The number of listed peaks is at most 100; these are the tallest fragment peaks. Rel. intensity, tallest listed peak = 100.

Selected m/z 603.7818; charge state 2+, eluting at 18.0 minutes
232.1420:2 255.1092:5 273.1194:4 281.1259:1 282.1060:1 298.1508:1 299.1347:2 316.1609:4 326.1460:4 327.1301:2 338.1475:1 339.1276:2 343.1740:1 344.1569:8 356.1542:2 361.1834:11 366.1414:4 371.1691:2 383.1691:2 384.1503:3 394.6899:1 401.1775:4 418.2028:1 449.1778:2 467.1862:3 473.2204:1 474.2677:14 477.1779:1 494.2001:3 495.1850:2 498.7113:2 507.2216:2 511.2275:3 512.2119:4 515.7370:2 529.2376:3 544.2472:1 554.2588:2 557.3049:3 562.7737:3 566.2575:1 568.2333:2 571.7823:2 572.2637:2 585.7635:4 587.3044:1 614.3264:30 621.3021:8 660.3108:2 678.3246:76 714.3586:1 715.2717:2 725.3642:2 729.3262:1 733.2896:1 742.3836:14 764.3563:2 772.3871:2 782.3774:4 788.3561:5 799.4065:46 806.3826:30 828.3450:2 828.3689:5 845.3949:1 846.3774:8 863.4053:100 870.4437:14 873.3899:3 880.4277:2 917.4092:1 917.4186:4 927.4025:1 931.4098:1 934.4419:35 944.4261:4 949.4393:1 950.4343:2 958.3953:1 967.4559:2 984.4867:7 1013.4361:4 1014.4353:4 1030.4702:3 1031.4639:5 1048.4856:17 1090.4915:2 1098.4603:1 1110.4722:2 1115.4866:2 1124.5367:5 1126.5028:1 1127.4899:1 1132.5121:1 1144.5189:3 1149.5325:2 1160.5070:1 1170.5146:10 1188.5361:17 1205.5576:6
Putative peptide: GTNAGQGM(+15.99)LEGR - confident
Modifications: oxidation on M8
Chemical formula: C46H79N17O19S
Share of listed intensity explained: 79%
Cleavages seen: 10 of 11
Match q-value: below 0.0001
Protein: Fibrobacter succinogenes major paralogous domain-containing protein (D1632_03365, A0A3M7LE72)
Protein positions: 396-407
What each peak is:
232.1420: y(2)+
255.1092: b(3)-H2O+
273.1194: b(3)+
316.1609: a(4)+
326.1460: b(4)-H2O+
327.1301: b(4)-NH3+
343.1740: y(3)-H2O+
344.1569: b(4)+
361.1834: y(3)+
371.1691: internal NAGQ
383.1691: b(5)-H2O+
384.1503: b(5)-NH3+
394.6899: y(7)-H2O++
401.1775: b(5)+
474.2677: y(4)+
511.2275: b(6)-H2O+
512.2119: b(6)-NH3+
515.7370: y(10)-H2O++
529.2376: b(6)+
557.3049: y(5)-CH4SO+
571.7823: p-CH4SO++
614.3264: y(6)-CH4SO+
621.3021: y(5)+
660.3108: y(6)-H2O+
678.3246: y(6)+
733.2896: b(8)+
742.3836: y(7)-CH4SO+
782.3774: b(9)-CH4SO+
799.4065: y(8)-CH4SO+
806.3826: y(7)+
828.3689: b(9)-H2O+
845.3949: y(8)-H2O+
846.3774: b(9)+
863.4053: y(8)+
870.4437: y(9)-CH4SO+
917.4186: y(9)-NH3+
934.4419: y(9)+
958.3953: b(10)-NH3+
984.4867: y(10)-CH4SO+
1014.4353: b(11)-H2O+
1030.4702: y(10)-H2O+
1031.4639: y(10)-NH3+
1048.4856: y(10)+
1132.5121: y(11)-NH3+
1149.5325: y(11)+

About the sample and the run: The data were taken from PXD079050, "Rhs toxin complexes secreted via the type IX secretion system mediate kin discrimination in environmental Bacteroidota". The analysed material came from Chryseobacterium nematophagum. Experimental condition: material: culture supernatant (secreted proteins); genotype: wild type; time: overnight culture; extract: TCA precipitation. The proteins were cleaved with trypsin. The mass spectrometer was timsTOF HT.